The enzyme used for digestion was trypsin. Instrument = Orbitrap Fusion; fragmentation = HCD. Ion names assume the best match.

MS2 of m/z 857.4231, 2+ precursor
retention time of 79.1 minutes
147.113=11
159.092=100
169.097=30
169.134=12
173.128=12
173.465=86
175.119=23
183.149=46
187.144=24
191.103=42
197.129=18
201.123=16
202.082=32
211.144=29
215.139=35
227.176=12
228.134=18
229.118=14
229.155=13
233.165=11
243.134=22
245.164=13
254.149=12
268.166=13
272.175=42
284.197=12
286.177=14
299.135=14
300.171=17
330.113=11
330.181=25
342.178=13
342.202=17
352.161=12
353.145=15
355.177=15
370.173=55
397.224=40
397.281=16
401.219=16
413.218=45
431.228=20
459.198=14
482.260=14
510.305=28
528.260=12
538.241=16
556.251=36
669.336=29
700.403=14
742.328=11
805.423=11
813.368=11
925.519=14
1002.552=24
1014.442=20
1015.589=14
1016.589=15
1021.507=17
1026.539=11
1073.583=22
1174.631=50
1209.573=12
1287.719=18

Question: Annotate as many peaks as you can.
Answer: 159.092 [imm(W)] | 370.173 [b(4)] | 191.103 [y(2)] | 397.224 [int. PIW] | 556.251 [b(5)] | 202.082 [b(2)] | 510.305 [int. PIWL] | 1014.442 [b(9)] | 538.241 [b(5)-18] | 401.219 [int. WLT] | 355.177 [int. PAW] | 353.145 [b(4)-17] | 459.198 [int. WSGQ] | 286.177 [y(3)-18] | 700.403 [y(6)] | 299.135 [b(3)] | 342.178 [a(4)] | 352.161 [b(4)-18] | 528.260 [a(5)] | 742.328 [b(6)]

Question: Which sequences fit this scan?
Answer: SNPAWWSGQPIWLTA
Match probability: 0.99

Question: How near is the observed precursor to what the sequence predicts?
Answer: +0.3 ppm, based on a calculated m/z of 857.4228.

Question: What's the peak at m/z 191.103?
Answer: Ion y(2) is the peak at m/z 191.103: the last 2 residues (TA), charge 1+.